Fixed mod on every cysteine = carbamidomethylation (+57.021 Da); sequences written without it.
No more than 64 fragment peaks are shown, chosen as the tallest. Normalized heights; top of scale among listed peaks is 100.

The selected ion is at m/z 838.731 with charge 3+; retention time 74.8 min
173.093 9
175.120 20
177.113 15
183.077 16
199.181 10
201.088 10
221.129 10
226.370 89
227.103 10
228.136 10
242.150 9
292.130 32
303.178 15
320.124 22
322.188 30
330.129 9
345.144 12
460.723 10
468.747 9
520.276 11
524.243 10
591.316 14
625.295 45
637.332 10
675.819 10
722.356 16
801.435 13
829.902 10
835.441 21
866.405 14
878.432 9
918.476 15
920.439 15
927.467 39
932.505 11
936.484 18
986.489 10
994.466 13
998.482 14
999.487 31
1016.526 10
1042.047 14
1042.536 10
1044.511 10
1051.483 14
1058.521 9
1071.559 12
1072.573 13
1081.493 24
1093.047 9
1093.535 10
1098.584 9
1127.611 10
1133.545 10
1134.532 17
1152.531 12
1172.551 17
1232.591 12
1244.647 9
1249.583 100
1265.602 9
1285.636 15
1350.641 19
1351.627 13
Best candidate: EAEPPPVEAMLTPASQNDLSDFR
Match confidence: 99%
Modified residues: none; Elemental formula: C108H168N28O39S; Matched intensity: 42%; Protein: Taperin (TPRN, Q4KMQ1); Protein's organism: Homo sapiens; Residues the ladder does not order: E1-A2, P6-A9, N17-D18, L19-D21
Interpreted peaks:
| m/z | ion |
|---|---|
| 175.12 | y1 |
| 322.19 | y2 |
| 637.33 | y5 |
| 866.41 | y7 |
| 994.47 | y8 |
| 1081.49 | y9 |
| 1152.53 | y10 |
| 1249.58 | y11 |
| 625.30 | y11²⁺ |
| 1350.64 | y12 |
| 675.82 | y12²⁺ |
| 1044.51 | y19²⁺ |
| 1093.05 | y20²⁺ |
| 201.09 | b2 |
| 330.13 | b3 |
| 524.24 | b5 |
| 920.44 | b9 |
| 1051.48 | b10 |
| 1265.60 | b12 |
| 1134.53 | y10-H2O |
| 183.08 | b2-H2O |
| 173.09 | a2 |
| 520.28 | internal-PPPVE |
| 591.32 | internal-PPPVEA |

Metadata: organism=Homo sapiens. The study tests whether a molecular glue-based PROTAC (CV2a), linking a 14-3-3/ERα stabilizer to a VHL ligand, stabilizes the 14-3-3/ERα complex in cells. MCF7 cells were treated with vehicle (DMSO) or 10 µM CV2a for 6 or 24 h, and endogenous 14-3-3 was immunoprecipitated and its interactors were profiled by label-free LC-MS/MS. The sample: strain: MCF7; material: cells; extract: pan-14-3-3 immunoprecipitation. Protein cleavage by trypsin. Data were collected with HCD fragmentation on Orbitrap Exploris 480.